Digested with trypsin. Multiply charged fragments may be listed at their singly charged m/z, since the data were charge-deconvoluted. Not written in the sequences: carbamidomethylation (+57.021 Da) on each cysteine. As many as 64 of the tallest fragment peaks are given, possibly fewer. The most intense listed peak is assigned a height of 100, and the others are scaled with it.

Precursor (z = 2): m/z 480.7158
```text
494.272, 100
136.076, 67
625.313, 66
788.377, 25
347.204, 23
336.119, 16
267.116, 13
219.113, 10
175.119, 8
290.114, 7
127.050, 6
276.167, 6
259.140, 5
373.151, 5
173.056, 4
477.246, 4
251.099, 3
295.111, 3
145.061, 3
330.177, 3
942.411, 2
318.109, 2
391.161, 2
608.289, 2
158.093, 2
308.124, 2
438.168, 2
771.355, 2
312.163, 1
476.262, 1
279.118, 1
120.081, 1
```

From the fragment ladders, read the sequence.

The 2+ precursor at m/z 480.7158 corresponds to a neutral mass of 959.417 Da.

Series: y; read from: C-terminus; start: water plus a proton (19.018):
y1 175.119: +156.101 = R
y2 276.167: +101.048 = T
y3 347.204: +71.037 = A
y4 494.272: +147.068 = F
y5 625.313: +131.041 = M
y6 788.377: +163.064 = Y
Interval from the last y ion to the full peptide (MH+): 172.05 = maybe D + G; order not shown

Here is the b series, read from the N-terminus and starting from a proton (1.007):
b2 173.056: +172.049 = maybe D + G; order not shown
b3 336.119: +163.063 = Y

Partial sequence: [172.049]YMFATR.

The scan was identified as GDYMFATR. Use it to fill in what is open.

172.049 = GD (calculated 172.048)
The whole peptide comes to 959.417 Da, against 959.417 measured.

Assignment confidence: very strong
Annotated peaks: immonium F 120.081, immonium Y 136.076, a2 145.061, y1-17 158.093, b2 173.056, y1 175.119, internal FA 219.113, y2-17 259.140, internal YM-28 267.116, y2 276.167, internal MF 279.118, internal YM 295.111, a3 308.124, b3-18 318.109, y3-17 330.177, b3 336.119, y3 347.204, y4-18 476.262, y4-17 477.246, y4 494.272, y5-17 608.289, y5 625.313, y6-17 771.355, y6 788.377